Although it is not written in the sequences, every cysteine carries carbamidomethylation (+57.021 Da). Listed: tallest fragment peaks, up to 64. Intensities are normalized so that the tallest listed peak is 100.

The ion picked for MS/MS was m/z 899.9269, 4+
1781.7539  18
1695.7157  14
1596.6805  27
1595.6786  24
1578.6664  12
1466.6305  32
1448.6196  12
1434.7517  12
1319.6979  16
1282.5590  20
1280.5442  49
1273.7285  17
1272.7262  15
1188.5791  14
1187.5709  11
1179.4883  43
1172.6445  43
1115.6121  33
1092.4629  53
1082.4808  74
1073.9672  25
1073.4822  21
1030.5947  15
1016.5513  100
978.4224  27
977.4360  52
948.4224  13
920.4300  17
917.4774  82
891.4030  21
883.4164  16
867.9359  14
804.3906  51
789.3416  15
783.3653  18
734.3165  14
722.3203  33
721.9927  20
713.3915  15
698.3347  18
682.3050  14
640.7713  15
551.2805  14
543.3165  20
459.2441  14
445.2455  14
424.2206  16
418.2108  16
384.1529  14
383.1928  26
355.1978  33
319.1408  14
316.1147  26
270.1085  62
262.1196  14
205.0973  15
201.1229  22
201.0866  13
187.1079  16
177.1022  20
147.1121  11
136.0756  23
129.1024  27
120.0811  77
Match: KDVSLTCLVVGFNPGDISVEWTSN(+0.98)GHTEENYK
Certainty: 98%
Alternatives: -
Formula: C157H238N40O55S; Monoisotopic mass: 3595.6777 Da; Error: +0.2 ppm; Backbone bonds with an ion: 19 of 31; Neutral mass: 3595.678 Da
Assignments: 1016.5513 [b9], 917.4774 [b8], 120.0811 [imm(F)], 1082.4808 [y19++], 270.1085 [internal PGD], 1092.4629 [y9], 977.4360 [y8], 804.3906 [b7], 1280.5442 [y11], 1179.4883 [y10], 1172.6445 [b11], 1115.6121 [b10], 1466.6305 [y12], 1596.6805 [y13 13C], 129.1024 [y1-H2O], 383.1928 [internal PGDI], 1073.9672 [y19-NH3++], 1595.6786 [y13], 136.0756 [imm(Y)], 201.1229 [internal SL], 1073.4822 [y19-H2O++], 177.1022 [internal GF-CO], 721.9927 [y19+++], 1282.5590 [y23-NH3++], 543.3165 [b5], 783.3653 [y6], 1781.7539 [y15], 187.1079 [internal VS], 1319.6979 [b12], 418.2108 [internal VGFN], 424.2206 [y3], 789.3416 [y13-H2O++], 205.0973 [internal GF], 640.7713 [y11++], 459.2441 [b8++], 682.3050 [y5], 262.1196 [internal FN], 319.1408 [internal GFN], 384.1529 [internal NPGD], 1448.6196 [y12-H2O], 147.1121 [y1]

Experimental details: Enzyme used for proteolysis: trypsin. Mass spectrometer Orbitrap Fusion Lumos, fragmentation HCD.